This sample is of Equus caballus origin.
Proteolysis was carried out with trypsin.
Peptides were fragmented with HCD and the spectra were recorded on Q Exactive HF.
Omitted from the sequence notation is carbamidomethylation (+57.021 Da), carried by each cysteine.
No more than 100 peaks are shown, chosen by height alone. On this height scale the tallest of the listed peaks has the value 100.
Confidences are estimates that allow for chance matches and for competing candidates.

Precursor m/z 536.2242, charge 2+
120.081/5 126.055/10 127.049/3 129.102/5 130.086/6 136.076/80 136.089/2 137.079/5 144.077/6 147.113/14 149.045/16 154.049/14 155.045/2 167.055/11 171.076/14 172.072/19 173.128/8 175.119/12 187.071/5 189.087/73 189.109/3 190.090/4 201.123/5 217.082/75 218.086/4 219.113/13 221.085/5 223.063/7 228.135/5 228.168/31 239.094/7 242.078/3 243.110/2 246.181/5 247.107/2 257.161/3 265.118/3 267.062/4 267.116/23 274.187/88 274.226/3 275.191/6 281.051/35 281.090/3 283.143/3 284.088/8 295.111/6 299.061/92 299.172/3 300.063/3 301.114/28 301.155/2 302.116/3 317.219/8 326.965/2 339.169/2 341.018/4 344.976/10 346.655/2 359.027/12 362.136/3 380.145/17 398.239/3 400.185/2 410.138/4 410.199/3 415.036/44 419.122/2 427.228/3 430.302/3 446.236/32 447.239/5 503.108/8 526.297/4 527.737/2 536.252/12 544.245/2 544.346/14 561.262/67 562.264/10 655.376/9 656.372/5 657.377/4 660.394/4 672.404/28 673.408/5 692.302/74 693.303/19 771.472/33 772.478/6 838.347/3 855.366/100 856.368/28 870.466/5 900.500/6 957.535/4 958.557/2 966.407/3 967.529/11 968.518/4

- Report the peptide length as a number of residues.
  Peptide length = 9 residues.

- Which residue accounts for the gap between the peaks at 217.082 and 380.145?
  The difference is 163.063, which corresponds to tyrosine (Y), residue mass 163.063.

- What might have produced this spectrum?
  {"SEYMDGDVR": "99%"}

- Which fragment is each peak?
  y7 855.366
y2 274.187
imm. Y 136.076
b2 217.082
y6 692.302
a2 189.087
y5 561.262
y4 446.236
y7 13C 856.368
internal YM-CO 267.116
y6 13C 693.303
b3 380.145
y1 175.119
y5 13C 562.264
y2 13C 275.191
internal YM 295.111
y4 13C 447.239
imm. Y 13C 137.079
a2 13C 190.090
internal YMD 410.138
b2 13C 218.086
b3-H2O 362.136
y2-NH3 257.161
internal MDGD 419.122
y6++ 346.655
Probable co-eluting peptide: NGEVQNLAVK, 2+, precursor 536.29. Ions: y1 147.113, b2 172.072, y2 246.181, b3 301.114, y3 317.219, b4 400.185, y4 430.302, y5 544.346, y6 672.404, y7 771.472, y9 957.535